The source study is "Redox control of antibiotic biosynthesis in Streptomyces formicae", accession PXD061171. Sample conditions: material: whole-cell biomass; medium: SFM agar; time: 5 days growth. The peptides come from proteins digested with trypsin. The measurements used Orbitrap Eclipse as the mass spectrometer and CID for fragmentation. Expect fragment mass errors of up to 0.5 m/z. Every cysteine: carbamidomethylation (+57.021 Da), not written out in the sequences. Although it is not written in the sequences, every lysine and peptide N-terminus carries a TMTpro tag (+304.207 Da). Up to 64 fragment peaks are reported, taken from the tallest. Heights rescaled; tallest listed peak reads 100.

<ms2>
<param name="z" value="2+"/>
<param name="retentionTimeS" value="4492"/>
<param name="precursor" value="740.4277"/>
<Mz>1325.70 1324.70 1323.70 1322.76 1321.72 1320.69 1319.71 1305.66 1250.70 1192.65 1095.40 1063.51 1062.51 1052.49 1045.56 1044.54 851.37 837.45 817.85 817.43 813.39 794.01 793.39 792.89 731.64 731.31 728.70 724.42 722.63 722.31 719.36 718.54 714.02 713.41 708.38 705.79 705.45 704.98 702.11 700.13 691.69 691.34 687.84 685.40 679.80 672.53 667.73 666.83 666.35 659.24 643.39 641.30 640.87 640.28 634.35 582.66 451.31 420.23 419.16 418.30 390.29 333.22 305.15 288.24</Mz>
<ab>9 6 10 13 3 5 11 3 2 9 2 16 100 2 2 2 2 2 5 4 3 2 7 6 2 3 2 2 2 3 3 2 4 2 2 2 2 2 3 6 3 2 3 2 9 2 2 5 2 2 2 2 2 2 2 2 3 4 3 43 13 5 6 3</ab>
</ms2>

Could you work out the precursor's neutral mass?
Neutral mass: 1478.841 Da; formula: (m/z − 1.00728) × 2.

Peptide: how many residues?
The peptide is 11 residues long.

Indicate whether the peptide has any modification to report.
No reportable modification.

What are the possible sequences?
IPGALGYSELR
Estimated confidence: good, 95%

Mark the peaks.
y2 288.24, a1 390.29, b1 418.30, b1 iso1 419.16, b4 643.39, y6 724.42, b6 813.39, y7 837.45, y10-H2O 1044.54, y10 1062.51, b9 1192.65, b10 1305.66